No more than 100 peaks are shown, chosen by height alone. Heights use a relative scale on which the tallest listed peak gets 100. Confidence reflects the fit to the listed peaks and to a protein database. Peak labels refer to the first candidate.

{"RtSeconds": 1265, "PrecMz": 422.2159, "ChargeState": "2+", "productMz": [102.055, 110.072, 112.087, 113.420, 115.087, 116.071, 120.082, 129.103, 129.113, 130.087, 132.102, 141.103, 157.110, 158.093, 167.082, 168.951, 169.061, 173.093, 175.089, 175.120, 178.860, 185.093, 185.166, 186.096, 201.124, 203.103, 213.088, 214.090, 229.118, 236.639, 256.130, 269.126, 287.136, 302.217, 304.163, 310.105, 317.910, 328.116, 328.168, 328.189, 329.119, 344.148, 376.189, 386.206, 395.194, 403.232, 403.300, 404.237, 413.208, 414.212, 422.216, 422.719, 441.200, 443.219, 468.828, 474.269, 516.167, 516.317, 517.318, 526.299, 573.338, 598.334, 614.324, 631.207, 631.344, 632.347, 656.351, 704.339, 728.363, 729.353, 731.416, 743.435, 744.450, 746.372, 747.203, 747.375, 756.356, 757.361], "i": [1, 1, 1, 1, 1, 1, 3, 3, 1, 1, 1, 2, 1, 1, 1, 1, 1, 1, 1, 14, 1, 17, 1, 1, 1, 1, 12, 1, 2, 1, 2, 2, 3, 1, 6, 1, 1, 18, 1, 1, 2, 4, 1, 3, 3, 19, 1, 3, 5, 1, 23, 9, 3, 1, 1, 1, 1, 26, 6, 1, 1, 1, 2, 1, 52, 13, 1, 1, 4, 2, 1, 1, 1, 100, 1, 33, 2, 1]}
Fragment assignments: immonium E 102.055, immonium R-17 112.087, immonium R 129.113, y(1)-18 157.110, y(1)-17 158.093, y(1) 175.120, a(2) 185.093, a(2) M+1 186.096, int. DI-28 201.124, b(2) 213.088, b(2) M+1 214.090, int. DI 229.118, y(2)-17 287.136, y(2) 304.163, b(3)-18 310.105, b(3) 328.116, int. DIV 328.189, b(3) M+1 329.119, int. DDI 344.148, y(3)-17 386.206, y(3) 403.232, y(3) M+1 404.237, precursor-18^2+ 413.208, precursor^2+ 422.216, precursor^2+ M+1 422.719, b(4) 441.200, int. DDIV 443.219, y(4) 516.317, y(4) M+1 517.318, y(5) 631.344, y(5) M+1 632.347, y(6)-18 728.363, y(6) 746.372, y(6) M+1 747.375
Peptide call: PDDIVER
ID confidence: 99%
Modifications: none; Monoisotopic mass: 842.4134 Da; Cleavages seen: 6 of 6; Protein: Methylenetetrahydrofolate reductase (SAMN02745219_00964, A0A1M6DLP4); Protein positions: 243-249; Observed mass: 842.417 Da; Stretches of unproven order: none

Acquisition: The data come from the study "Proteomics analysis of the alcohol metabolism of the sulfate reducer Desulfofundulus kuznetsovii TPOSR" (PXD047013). Species sampled: Desulfofundulus sp. TPOSR. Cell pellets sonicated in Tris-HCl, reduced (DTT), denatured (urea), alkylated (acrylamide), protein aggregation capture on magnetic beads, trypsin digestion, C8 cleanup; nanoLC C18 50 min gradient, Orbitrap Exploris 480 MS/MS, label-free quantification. Conditions of this sample: strain: TPOSR (DSM 110707); genome: GCF_011393055.1; material: cells; time: mid-exponential phase. Peptides were produced with trypsin as the protease. Run on Orbitrap Exploris 480, fragmented with HCD.